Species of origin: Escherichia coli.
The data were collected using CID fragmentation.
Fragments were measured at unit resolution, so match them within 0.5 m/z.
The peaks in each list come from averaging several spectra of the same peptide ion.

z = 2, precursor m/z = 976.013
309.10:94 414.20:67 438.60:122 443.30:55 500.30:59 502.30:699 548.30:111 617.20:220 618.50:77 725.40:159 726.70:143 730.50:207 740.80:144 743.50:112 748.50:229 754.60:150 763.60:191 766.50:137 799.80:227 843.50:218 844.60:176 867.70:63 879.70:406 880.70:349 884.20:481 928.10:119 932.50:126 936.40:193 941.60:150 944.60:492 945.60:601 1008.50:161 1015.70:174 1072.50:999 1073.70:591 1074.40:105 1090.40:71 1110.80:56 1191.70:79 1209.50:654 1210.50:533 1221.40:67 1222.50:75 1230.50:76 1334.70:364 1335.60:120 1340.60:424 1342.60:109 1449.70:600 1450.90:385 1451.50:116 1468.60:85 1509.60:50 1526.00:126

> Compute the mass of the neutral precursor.
That works out to 1950.011 Da: (m/z − 1.00728) × 2.

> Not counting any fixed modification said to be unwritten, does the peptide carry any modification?
No modification to report.

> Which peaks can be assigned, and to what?
mz,ion
502.30,y4
617.20,y5
730.50,y6
843.50,y7
944.60,y8
1015.70,y9
1072.50,y10
1209.50,y11
1340.60,y12
1468.60,y13
763.60,y14^2+
884.20,y17^2+
936.40,b10
1221.40,b13
1334.70,b14
1449.70,b15
414.20,y3-17
1191.70,y11-18
754.60,y14-18^2+
725.40,b8-17
1090.40,b12-18
1073.70,y10 13C
1210.50,y11 13C
1335.60,b14 13C

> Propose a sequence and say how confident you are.
1. ALGIAGQMHGATLLDAQQR, 0.99